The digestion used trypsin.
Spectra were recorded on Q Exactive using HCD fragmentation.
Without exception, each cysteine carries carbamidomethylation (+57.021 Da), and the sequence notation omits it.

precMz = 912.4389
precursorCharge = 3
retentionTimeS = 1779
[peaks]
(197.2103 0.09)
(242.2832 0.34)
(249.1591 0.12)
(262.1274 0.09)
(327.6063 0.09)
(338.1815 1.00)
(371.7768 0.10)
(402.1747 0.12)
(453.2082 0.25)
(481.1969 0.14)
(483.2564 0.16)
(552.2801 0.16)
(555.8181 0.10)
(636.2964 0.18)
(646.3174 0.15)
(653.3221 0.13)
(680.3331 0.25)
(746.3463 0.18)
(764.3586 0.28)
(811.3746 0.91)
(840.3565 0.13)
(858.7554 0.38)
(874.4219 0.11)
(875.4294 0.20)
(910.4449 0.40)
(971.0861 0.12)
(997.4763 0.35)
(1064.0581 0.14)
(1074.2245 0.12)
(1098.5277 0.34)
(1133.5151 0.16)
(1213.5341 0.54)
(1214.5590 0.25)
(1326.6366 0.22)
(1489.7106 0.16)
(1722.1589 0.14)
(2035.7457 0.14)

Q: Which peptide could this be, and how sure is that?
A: SGSIQYQPTGGGIYLDTSVMQVDYR
How sure: firm, 99%

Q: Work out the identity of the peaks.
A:
338.1815,y2
811.3746,y6
1213.5341,y10
910.4449,y7
997.4763,y8
1098.5277,y9
764.3586,b7
680.3331,y5
453.2082,y3
1326.6366,y11
636.2964,b6
746.3463,b7-H2O
552.2801,y4
1489.7106,y12
1133.5151,b12
483.2564,int PTGGGI

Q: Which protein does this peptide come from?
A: (thale cress) hypothetical protein (AXX17_At1g70610, A0A178WJJ9, Arabidopsis thaliana), residues 393 to 417 (shared; other genes: 2).

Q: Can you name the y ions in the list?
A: y2, y3, y4, y5, y6, y7, y8, y9, y10, y11 and y12.

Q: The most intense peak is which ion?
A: The ion observed at m/z 338.1815 is y2. It represents the last 2 residues (YR), charge 1+.

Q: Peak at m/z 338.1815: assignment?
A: You are looking at y2 at m/z 338.1815, which corresponds to the last 2 residues (YR), charge 1+.